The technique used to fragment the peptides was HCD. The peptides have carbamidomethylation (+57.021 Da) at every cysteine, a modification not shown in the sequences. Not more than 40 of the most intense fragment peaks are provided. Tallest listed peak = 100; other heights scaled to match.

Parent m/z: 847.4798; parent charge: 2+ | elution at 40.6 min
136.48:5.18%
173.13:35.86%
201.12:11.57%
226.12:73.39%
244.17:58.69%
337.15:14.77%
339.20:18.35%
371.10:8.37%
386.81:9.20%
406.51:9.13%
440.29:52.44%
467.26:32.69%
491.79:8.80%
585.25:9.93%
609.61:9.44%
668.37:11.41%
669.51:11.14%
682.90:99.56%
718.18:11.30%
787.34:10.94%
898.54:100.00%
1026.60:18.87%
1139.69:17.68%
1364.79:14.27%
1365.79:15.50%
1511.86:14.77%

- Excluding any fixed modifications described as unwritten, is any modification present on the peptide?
  Negative.

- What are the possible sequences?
  SLEPQIQPVYVPVPK - 99%

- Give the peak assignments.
  898.54: y8, 682.90: y12++, 226.12: int. PQ, 244.17: y2, 440.29: y4, 173.13: a2, 467.26: int. PQIQ, 1026.60: y9, 339.20: int. PQI, 1139.69: y10, 1365.79: y12 isotope, 1364.79: y12, 201.12: b2, 668.37: b6

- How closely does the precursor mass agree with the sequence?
  theoretical_mz=847.4798; error=0.0 ppm.

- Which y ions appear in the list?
  y2, y4, y8, y9, y10 and y12.

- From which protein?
  RNA-binding protein 34 (RBM34, P42696), residues 62 to 76.